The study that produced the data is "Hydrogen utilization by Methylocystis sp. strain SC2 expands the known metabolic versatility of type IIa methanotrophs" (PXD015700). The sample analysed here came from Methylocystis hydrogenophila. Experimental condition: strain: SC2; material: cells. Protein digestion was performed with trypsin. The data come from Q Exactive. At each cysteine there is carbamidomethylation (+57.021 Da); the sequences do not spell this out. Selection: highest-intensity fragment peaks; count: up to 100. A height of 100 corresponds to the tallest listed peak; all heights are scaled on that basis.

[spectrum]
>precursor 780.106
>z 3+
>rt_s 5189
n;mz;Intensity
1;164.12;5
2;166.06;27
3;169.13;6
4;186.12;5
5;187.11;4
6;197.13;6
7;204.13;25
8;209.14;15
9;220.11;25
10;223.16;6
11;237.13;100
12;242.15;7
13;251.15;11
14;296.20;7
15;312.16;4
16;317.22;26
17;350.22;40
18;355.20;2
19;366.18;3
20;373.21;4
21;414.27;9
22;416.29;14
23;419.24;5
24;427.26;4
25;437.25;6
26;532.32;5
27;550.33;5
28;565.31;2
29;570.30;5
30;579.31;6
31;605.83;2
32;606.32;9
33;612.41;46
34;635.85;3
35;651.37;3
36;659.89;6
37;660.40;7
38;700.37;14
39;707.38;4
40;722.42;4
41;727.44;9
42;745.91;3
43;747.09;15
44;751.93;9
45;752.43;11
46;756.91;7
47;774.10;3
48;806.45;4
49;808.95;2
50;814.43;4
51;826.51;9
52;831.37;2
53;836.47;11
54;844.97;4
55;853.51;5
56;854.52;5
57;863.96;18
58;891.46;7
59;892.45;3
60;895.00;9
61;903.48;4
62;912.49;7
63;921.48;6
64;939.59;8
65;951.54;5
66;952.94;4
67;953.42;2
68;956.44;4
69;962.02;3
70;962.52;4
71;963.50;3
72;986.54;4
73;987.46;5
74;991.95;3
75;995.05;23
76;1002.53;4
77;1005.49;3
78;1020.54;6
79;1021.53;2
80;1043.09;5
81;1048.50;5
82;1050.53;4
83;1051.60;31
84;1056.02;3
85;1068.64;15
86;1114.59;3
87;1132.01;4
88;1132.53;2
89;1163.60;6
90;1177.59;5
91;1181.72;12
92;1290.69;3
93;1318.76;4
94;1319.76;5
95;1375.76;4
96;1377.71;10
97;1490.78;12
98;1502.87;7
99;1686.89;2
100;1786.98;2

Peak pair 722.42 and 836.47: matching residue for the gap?
Measured gap 114.05 versus residue mass 114.04: a match to asparagine (N).

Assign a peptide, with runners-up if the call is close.
VHLSLTANPSHLEIVDPVVLGK [firm]

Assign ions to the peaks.
169.13 -> PV-CO internal; 186.12 -> y2-H2O; 187.11 -> y2-NH3; 197.13 -> PV internal; 204.13 -> y2; 209.14 -> a2; 223.16 -> HL-CO internal; 237.13 -> b2; 251.15 -> HL internal; 296.20 -> PVV internal; 312.16 -> VDP internal; 317.22 -> y3; 350.22 -> b3; 373.21 -> SLTA internal; 416.29 -> y4; 419.24 -> b4-H2O; 437.25 -> b4; 532.32 -> b5-H2O; 550.33 -> b5; 570.30 -> b11-H2O 2+; 579.31 -> b11 2+; 612.41 -> y6; 635.85 -> b12 2+; 659.89 -> y12 2+; 660.40 -> y12 2+ 13C; 700.37 -> b13 2+; 722.42 -> b7; 727.44 -> y7; 747.09 -> y21 3+; 751.93 -> y14 2+; 752.43 -> y14 2+ 13C; 756.91 -> b14 2+; 774.10 -> p-H2O 3+; 806.45 -> b15 2+; 808.95 -> y15 2+; 826.51 -> y8; 836.47 -> b8; 863.96 -> b16 2+; 895.00 -> y17 2+; 903.48 -> b17-H2O 2+; 912.49 -> b17 2+; 939.59 -> y9; 951.54 -> y18 2+; 962.02 -> b18 2+; 962.52 -> b18 2+ 13C; 986.54 -> y19-NH3 2+; 995.05 -> y19 2+; 1002.53 -> b10-H2O; 1020.54 -> b10; 1043.09 -> y20-NH3 2+; 1051.60 -> y20 2+; 1068.64 -> y10; 1181.72 -> y11; 1318.76 -> y12; 1502.87 -> y14